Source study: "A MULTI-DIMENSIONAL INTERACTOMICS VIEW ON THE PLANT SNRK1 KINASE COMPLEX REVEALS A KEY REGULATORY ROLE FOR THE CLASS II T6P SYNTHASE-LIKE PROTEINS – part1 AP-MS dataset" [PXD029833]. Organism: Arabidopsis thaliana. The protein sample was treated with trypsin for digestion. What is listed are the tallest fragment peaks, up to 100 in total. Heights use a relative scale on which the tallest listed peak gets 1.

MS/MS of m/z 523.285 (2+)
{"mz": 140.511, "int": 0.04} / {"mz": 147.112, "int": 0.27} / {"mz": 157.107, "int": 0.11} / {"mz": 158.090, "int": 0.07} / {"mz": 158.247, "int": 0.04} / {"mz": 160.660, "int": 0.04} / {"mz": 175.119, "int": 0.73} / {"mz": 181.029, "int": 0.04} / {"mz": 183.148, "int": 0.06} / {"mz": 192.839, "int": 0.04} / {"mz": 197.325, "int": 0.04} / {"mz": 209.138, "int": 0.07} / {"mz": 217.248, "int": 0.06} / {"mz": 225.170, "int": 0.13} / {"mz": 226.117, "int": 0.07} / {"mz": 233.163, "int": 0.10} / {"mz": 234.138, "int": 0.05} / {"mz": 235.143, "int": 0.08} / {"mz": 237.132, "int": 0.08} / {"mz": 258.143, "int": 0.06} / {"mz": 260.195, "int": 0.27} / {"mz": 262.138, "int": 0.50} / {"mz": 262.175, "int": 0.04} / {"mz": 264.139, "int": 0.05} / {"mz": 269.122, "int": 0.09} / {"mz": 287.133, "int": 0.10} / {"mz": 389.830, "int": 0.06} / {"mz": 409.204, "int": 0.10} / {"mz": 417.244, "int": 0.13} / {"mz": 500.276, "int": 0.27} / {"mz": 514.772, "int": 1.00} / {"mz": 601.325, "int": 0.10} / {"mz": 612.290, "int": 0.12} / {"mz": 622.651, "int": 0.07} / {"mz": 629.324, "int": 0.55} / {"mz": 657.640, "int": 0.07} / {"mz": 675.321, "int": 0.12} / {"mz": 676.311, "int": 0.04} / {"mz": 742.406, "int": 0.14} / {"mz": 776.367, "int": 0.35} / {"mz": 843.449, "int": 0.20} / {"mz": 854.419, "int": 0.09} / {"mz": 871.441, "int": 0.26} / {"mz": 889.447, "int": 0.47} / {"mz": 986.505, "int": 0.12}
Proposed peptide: RLTEEIER (prob. 0.99)
Modified residues: none
Chemical formula: C43H76N14O16
Bonds covered: 7 of 7
From protein: Cullin-3A (CUL3A, Q9ZVH4)
Measured neutral mass: 1044.555 Da
Stretches of unproven order: none
Fragment annotation: precursor-NH3²⁺ 514.772, y1 175.119, b5 629.324, y7 889.447, y6 776.367, b4 500.276, b7 871.441, a7 843.449, b6 742.406, y3 417.244, y5 675.321, b5-NH3 612.290, y1-H2O 157.107, y2-NH3 287.133, a5 601.325, b7-NH3 854.419, y1-NH3 158.090